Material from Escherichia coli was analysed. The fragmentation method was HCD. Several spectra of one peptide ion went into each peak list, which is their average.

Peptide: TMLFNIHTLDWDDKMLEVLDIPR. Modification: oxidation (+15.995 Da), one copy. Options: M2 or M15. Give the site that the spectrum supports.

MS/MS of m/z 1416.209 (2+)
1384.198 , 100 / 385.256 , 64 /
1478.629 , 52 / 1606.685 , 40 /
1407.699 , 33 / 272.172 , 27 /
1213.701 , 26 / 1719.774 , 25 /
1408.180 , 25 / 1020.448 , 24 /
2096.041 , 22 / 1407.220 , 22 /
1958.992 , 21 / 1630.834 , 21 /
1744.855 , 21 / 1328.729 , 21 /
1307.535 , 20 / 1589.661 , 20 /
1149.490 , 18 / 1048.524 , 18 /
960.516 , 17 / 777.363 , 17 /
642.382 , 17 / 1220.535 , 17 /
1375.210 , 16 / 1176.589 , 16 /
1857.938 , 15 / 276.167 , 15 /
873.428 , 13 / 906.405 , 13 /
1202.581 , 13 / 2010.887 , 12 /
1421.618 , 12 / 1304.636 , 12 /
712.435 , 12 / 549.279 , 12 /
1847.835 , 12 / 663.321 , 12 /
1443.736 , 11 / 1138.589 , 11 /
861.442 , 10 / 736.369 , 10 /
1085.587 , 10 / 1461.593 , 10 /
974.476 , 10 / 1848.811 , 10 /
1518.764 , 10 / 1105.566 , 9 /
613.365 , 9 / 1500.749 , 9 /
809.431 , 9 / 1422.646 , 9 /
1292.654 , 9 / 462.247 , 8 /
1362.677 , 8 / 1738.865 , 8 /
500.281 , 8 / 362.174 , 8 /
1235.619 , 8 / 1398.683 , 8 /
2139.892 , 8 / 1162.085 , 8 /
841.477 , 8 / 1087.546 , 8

TM[Oxidation]LFNIHTLDWDDKMLEVLDIPR, with M2 as the site. The assignment to M2 agrees with y10 at 1213.701, y16 at 1958.992 and y17 at 2096.041, while the assignment to M15 does not.

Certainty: confident
Ion assignments:
| m/z | ion |
|---|---|
| 272.172 | y2 |
| 385.256 | y3 |
| 500.281 | y4 |
| 613.365 | y5 |
| 712.435 | y6 |
| 841.477 | y7 |
| 1085.587 | y9 |
| 1213.701 | y10 |
| 1328.729 | y11 |
| 1443.736 | y12 |
| 1744.855 | y14 |
| 1857.938 | y15 |
| 1958.992 | y16 |
| 2096.041 | y17 |
| 1048.524 | y17^2 |
| 1162.085 | y19^2 |
| 1235.619 | y20^2 |
| 362.174 | b3 |
| 736.369 | b6 |
| 873.428 | b7 |
| 974.476 | b8 |
| 1087.546 | b9 |
| 1202.581 | b10 |
| 809.431 | b7-CH4SO |
| 1138.589 | b10-CH4SO |
| 1384.198 | precursor-CH4SO^2 |
| 1407.220 | precursor-H2O^2 |
| 1407.699 | precursor-NH3^2 |
| 1408.180 | precursor-NH3^2 iso1 |